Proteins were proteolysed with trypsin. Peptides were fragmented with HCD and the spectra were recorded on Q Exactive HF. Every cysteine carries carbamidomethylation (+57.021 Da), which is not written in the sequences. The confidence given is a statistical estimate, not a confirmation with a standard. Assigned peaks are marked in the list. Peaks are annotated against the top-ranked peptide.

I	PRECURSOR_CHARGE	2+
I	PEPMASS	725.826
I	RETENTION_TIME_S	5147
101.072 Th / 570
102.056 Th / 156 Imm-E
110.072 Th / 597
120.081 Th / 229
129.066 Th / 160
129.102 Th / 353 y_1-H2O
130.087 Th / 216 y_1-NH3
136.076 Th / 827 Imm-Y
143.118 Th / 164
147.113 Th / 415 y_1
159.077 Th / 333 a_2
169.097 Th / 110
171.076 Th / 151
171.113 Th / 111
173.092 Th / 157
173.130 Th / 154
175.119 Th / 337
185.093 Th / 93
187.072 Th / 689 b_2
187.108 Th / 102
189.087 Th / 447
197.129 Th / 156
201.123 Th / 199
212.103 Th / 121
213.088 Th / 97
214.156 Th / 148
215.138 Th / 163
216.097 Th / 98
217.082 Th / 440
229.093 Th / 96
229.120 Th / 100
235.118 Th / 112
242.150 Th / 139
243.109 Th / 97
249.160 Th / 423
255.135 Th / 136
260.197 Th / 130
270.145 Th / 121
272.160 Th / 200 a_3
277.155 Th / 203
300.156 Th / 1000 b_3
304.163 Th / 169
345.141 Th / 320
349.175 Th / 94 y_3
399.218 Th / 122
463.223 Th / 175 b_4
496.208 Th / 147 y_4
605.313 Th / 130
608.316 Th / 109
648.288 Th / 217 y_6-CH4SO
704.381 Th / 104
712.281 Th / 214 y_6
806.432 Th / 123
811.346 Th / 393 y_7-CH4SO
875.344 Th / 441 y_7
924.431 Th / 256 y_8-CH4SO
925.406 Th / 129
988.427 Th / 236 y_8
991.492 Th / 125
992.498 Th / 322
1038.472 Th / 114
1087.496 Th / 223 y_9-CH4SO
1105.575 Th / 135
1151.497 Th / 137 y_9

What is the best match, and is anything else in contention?
1. DALYIYSEM(ox)SDK (99%)